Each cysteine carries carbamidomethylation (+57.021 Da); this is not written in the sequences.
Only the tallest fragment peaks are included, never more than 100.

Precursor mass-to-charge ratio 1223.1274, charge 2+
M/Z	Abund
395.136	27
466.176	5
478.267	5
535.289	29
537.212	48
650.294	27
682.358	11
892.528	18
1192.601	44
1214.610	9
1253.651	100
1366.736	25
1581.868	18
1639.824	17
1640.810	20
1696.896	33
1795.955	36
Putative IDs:
* CYAAAIVDSKIPFDVLFGPAYK	99%
Calculated monoisotopic mass: 2444.2450 Da
Matched intensity: 89%
Backbone bonds with an ion: 11 of 21
Taxon: Pseudomonas putida
Observed mass: 2444.240 Da
Order not fixed by the main ion series: C1-A3, S9-K10, P12-L16, P19-K22
Fragment matches:
mz,ion
478.27,y(4)
535.29,y(5)
682.36,y(6)
1253.65,y(11)
1366.74,y(12)
1581.87,y(14)
1696.90,y(15)
1795.96,y(16)
395.14,b(3)
466.18,b(4)
537.21,b(5)
650.29,b(6)
1192.60,b(11)
1214.61,p-NH3++

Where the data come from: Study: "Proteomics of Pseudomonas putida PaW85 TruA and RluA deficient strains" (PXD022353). Origin (species): Pseudomonas putida KT2440. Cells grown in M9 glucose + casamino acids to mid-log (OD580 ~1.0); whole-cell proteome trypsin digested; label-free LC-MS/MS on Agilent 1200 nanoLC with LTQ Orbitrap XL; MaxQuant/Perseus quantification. Sample conditions: strain: PaW85 (KT2440 isogenic); material: whole cells; genotype: rluA deletion; medium: M9 glucose + casamino acids; time: mid-log phase. The digestion used trypsin. Measurements were performed with LTQ Orbitrap XL as the instrument.